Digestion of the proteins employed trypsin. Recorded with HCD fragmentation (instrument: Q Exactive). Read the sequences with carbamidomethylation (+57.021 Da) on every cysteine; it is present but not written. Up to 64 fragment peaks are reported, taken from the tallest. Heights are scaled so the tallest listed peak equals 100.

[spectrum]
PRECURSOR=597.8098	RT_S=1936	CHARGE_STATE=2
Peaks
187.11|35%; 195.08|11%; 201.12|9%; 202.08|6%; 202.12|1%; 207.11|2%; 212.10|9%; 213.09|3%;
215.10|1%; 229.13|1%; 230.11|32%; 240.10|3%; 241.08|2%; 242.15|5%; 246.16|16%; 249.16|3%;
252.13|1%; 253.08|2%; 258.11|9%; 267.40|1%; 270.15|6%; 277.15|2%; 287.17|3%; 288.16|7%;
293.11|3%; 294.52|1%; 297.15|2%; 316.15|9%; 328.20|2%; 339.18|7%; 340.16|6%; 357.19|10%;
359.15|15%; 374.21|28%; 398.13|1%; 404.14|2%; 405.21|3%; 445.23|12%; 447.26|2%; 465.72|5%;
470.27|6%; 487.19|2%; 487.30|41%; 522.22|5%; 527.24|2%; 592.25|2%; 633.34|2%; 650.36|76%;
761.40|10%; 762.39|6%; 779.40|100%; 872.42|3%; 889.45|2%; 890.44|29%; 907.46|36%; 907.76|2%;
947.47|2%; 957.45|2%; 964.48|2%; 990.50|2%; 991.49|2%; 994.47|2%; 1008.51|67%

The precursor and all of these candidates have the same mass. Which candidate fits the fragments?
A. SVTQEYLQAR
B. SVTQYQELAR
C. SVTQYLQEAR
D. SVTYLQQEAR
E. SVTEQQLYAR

A fits best.

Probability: 0.99
Fragment annotation:
187.11 → b2
201.12 → int(VT)
202.12 → int(TQ-CO)
212.10 → int(TQ-H2O)
229.13 → y2-NH3
230.11 → int(TQ)
240.10 → int(QE-H2O)
242.15 → int(LQ)
246.16 → y2
249.16 → int(YL-CO)
258.11 → int(QE)
270.15 → b3-H2O
277.15 → int(YL)
288.16 → b3
293.11 → int(EY)
357.19 → y3-NH3
359.15 → int(TQE)
374.21 → y3
405.21 → int(YLQ)
445.23 → y7-H2O^2
470.27 → y4-NH3
487.30 → y4
522.22 → int(TQEY)
633.34 → y5-NH3
650.36 → y5
761.40 → y6-H2O
779.40 → y6
889.45 → y7-H2O
890.44 → y7-NH3
907.46 → y7
990.50 → y8-H2O
991.49 → y8-NH3
1008.51 → y8